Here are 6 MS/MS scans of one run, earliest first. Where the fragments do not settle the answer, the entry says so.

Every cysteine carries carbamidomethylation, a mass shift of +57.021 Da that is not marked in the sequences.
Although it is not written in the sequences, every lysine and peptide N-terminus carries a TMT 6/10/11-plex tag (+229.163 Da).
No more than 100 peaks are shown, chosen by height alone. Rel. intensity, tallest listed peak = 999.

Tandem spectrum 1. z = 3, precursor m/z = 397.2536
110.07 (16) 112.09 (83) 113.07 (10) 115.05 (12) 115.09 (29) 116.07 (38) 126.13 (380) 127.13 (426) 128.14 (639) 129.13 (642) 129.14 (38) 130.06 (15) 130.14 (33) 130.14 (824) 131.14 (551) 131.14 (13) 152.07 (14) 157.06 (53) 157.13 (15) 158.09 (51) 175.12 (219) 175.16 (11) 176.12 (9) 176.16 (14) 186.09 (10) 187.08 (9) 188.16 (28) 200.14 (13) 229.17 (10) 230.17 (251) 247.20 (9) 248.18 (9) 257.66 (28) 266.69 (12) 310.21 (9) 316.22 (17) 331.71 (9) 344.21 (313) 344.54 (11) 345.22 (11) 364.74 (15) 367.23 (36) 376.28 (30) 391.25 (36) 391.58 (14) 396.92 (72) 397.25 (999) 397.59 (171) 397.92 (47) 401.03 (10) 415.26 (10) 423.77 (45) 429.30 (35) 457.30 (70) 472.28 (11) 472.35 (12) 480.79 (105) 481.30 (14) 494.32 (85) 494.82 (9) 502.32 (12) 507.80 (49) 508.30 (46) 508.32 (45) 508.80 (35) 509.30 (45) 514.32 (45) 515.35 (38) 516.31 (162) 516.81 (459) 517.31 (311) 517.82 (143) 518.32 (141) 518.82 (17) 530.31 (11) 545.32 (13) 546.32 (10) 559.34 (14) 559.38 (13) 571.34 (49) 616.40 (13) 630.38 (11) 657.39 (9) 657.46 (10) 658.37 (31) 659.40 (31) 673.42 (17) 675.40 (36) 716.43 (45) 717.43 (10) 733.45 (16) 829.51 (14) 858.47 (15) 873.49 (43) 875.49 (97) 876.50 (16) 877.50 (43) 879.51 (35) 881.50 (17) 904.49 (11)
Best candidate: NLGGSKR (very strong)
Calculated monoisotopic mass: 1188.7344 Da
Error: +3.8 ppm
Explained intensity: 71%
Backbone bonds with an ion: 6 of 6
Peptide ends: one end was not made by the enzyme
Peak annotations: y1+ (175.12), y2++ (266.69), y3++ (310.21), y5+ (733.45), y5++ (367.23), y6++ (423.77), b1+ (344.21), b2+ (457.30), b3+ (514.32), b4+ (571.34), b5+ (658.37), b6++ (508.32), y1-NH3+ (158.09), y2-NH3+ (515.35), y4-NH3+ (659.40), y5-NH3+ (716.43), y6-NH3+ (829.51), y6-NH3++ (415.26), a1+ (316.22), a2+ (429.30), a5+ (630.38), precursor-H2O+++ (391.25), precursor+++ (397.25), int(GGSK) (559.34), imm(R-NH3) (112.09), tag ion (230.17), reporter (126.13), reporter (127.13), reporter (128.14), reporter (129.13), reporter (129.14), reporter (130.14), reporter (130.14), reporter (131.14), reporter (131.14), y1+ isotope (176.12), b1+ isotope (345.22), precursor-H2O+++ isotope (391.58), precursor+++ isotope (397.59), precursor+++ 2nd isotope (397.92), y5-NH3+ isotope (717.43)

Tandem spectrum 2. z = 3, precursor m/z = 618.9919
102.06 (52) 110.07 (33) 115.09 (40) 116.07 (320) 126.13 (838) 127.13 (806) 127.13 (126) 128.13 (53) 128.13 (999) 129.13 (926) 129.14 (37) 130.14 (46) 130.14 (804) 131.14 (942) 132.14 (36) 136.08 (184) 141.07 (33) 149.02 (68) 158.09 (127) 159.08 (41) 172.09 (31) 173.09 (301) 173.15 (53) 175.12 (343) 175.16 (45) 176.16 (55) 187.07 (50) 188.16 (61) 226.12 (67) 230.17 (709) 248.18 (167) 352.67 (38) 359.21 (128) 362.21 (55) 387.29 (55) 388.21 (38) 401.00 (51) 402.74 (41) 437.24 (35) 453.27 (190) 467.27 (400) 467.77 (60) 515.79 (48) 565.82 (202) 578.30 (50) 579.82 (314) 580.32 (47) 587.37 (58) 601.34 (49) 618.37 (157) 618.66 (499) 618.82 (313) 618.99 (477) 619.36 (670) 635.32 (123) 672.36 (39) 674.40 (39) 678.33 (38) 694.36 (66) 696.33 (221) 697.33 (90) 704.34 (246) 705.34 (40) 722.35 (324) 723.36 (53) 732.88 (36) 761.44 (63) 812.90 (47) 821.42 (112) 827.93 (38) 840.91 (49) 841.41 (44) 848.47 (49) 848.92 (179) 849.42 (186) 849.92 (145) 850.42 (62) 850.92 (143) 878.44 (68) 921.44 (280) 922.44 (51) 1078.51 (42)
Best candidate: CKGEPQPSSYSR via the M+1 peak (very strong)
Calculated monoisotopic mass: 1852.9507 Da
Explained intensity: 64%
Backbone bonds with an ion: 6 of 11
Peak annotations: y1+ (175.12), y6+ (696.33), y8+ (921.44), y11++ (732.88), b3++ (402.74), b4++ (467.27), b5++ (515.79), b6++ (579.82), y1-NH3+ (158.09), y6-H2O+ (678.33), a1+ (362.21), precursor+++ (618.66), imm(E) (102.06), imm(Y) (136.08), tag ion (230.17), reporter (126.13), reporter (127.13), reporter (127.13), reporter (128.13), reporter (128.13), reporter (129.13), reporter (129.14), reporter (130.14), reporter (130.14), reporter (131.14), reporter isotope (132.14), b4++ isotope (467.77), b6++ isotope (580.32), precursor+++ isotope (618.99), y6+ isotope (697.33), y8+ isotope (922.44)

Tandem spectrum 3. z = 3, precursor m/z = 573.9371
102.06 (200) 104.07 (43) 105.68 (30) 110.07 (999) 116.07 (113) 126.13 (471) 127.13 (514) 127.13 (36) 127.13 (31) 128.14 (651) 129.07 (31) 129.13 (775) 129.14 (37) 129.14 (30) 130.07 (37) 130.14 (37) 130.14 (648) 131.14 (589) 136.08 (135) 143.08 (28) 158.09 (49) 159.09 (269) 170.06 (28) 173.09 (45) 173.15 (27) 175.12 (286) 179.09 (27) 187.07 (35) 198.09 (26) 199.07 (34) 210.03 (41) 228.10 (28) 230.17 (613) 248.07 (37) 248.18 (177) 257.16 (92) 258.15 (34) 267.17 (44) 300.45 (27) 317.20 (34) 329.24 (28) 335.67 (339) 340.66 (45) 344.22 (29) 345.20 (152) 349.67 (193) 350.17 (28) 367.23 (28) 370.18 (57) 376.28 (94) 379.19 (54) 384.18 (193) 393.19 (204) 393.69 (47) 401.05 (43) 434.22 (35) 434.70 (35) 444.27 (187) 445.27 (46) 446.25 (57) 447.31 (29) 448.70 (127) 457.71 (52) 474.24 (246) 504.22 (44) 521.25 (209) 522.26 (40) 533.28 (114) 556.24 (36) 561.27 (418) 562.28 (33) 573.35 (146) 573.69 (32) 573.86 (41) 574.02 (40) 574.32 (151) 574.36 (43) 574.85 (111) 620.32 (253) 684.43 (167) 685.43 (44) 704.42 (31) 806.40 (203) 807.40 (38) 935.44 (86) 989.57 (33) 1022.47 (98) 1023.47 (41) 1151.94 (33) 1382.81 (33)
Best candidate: DESHSEWVSCVR (very strong)
Calculated monoisotopic mass: 1718.7885 Da
Error: +0.6 ppm
Explained intensity: 76%
Backbone bonds with an ion: 10 of 11
Peptide ends: one end was not made by the enzyme
Peak annotations: y1+ (175.12), y3+ (434.22), y4+ (521.25), y5+ (620.32), y6+ (806.40), y7+ (935.44), y8+ (1022.47), b1+ (345.20), b2+ (474.24), b3+ (561.27), b4++ (349.67), b5++ (393.19), b6++ (457.71), y1-NH3+ (158.09), y2-NH3+ (257.16), y4-NH3+ (504.22), b4-H2O++ (340.66), b5-H2O++ (384.18), b6-H2O++ (448.70), a1+ (317.20), a2+ (446.25), a3+ (533.28), int(SC) (248.07), imm(E) (102.06), imm(H) (110.07), imm(W) (159.09), tag ion (230.17), reporter (126.13), reporter (127.13), reporter (127.13), reporter (127.13), reporter (128.14), reporter (129.13), reporter (129.14), reporter (129.14), reporter (130.14), reporter (130.14), reporter (131.14), b4++ isotope (350.17), b5++ isotope (393.69), y4+ isotope (522.26), b3+ isotope (562.28), y6+ isotope (807.40), y8+ isotope (1023.47)

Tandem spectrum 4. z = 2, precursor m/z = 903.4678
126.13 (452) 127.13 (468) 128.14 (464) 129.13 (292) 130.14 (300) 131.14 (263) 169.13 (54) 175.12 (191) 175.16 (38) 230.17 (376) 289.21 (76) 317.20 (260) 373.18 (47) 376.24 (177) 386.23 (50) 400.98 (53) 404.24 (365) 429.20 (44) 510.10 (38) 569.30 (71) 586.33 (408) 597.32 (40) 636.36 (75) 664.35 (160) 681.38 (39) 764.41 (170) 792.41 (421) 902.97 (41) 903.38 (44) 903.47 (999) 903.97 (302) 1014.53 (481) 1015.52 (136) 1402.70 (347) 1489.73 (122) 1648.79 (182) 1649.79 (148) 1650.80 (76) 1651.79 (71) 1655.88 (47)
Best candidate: SSPYQPTTEPVSQR (strong)
Calculated monoisotopic mass: 1804.9158 Da
Error: +2.9 ppm
Explained intensity: 90%
Backbone bonds with an ion: 6 of 13
Peptide ends: one end was not made by the enzyme
Peak annotations: y1+ (175.12), y5+ (586.33), y9+ (1014.53), y12+ (1402.70), y13+ (1489.73), b1+ (317.20), b2+ (404.24), b4+ (664.35), b5+ (792.41), y3-NH3+ (373.18), y5-NH3+ (569.30), b2-H2O+ (386.23), a1+ (289.21), a2+ (376.24), a4+ (636.36), a5+ (764.41), precursor++ (903.47), int(PTTE) (429.20), tag ion (230.17), reporter (126.13), reporter (127.13), reporter (128.14), reporter (129.13), reporter (130.14), reporter (131.14), precursor++ isotope (903.97), y9+ isotope (1015.52)

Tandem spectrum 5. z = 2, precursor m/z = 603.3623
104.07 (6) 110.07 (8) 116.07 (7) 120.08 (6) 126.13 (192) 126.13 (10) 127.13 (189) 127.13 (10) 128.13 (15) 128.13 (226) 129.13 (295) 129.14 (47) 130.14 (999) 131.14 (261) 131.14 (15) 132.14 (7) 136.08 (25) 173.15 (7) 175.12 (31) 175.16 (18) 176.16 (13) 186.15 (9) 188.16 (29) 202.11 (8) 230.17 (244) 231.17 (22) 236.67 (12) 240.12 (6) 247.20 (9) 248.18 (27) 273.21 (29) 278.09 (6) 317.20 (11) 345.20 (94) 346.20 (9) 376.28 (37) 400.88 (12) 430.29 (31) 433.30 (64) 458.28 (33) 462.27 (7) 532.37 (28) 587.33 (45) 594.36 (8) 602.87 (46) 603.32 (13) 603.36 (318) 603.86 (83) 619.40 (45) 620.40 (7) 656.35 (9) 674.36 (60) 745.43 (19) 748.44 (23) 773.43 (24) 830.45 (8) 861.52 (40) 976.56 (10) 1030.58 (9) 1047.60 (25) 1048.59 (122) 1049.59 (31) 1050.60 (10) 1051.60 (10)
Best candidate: DLESVGK (very strong)
Calculated monoisotopic mass: 1204.7069 Da
Error: +2.6 ppm
Explained intensity: 87%
Backbone bonds with an ion: 6 of 6
Peptide ends: one end was not made by the enzyme
Peak annotations: y1+ (376.28), y2+ (433.30), y3+ (532.37), y4+ (619.40), y5+ (748.44), y6+ (861.52), b1+ (345.20), b2+ (458.28), b3+ (587.33), b4+ (674.36), b5+ (773.43), b6+ (830.45), b4-H2O+ (656.35), a1+ (317.20), a2+ (430.29), a5+ (745.43), precursor-H2O++ (594.36), precursor++ (603.36), tag ion (230.17), reporter (126.13), reporter (126.13), reporter (127.13), reporter (127.13), reporter (128.13), reporter (128.13), reporter (129.13), reporter (129.14), reporter (130.14), reporter (131.14), reporter (131.14), reporter isotope (132.14), tag ion isotope (231.17), b1+ isotope (346.20), precursor++ isotope (603.86), y4+ isotope (620.40)

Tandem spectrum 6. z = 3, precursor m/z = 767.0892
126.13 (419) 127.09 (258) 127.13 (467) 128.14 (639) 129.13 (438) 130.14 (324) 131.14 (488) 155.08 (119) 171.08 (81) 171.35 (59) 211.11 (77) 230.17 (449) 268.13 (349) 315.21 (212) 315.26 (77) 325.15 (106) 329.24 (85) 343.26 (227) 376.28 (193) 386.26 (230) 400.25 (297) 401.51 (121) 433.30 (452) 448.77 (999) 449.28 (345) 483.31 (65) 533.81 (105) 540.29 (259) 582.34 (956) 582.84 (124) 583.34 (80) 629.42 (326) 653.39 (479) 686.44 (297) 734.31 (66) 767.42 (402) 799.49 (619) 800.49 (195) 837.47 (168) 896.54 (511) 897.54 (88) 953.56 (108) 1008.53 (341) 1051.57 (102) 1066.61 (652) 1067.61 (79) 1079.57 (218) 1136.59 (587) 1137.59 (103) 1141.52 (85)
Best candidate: VGPP[+15.9949]GPSGNAGPP[+15.9949]GPP[+15.9949]GPVGK (moderate)
Peak annotations: y1+ (376.28), y2+ (433.30), y4+ (629.42), y4++ (315.21), y5+ (686.44), y6+ (799.49), y6++ (400.25), y7+ (896.54), y7++ (448.77), y8+ (953.56), y9+ (1066.61), y9++ (533.81), y10++ (582.34), b1+ (329.24), b2+ (386.26), b3+ (483.31), b5+ (653.39), b7+ (837.47), b9+ (1008.53), b10+ (1079.57), b11+ (1136.59), a10+ (1051.57), int(GP-CO) (127.09), int(GP) (155.08), int(P[+15.9949]G) (171.08), int(PP[+15.9949]) (211.11), int(GPP[+15.9949]) (268.13), int(GPP[+15.9949]G) (325.15), tag ion (230.17), reporter (126.13), reporter (127.13), reporter (128.14), reporter (129.13), reporter (130.14), reporter (131.14), y7++ isotope (449.28), y10++ isotope (582.84), y10++ 2nd isotope (583.34), y6+ isotope (800.49), y7+ isotope (897.54), y9+ isotope (1067.61), b11+ isotope (1137.59)

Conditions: The biological material was derived from Mus musculus. Islet lysates blocked with MMTS, palmitoylated proteins captured on thiopropyl-sepharose with hydroxylamine cleavage (acyl-RAC), trypsin digested, TMT10plex labelled, nano-LC-MS/MS on Q Exactive HF. Conditions of this sample: material: pancreatic islets; extract: acyl-RAC palmitoylated protein enrichment. Protease: trypsin. Run on Q Exactive HF.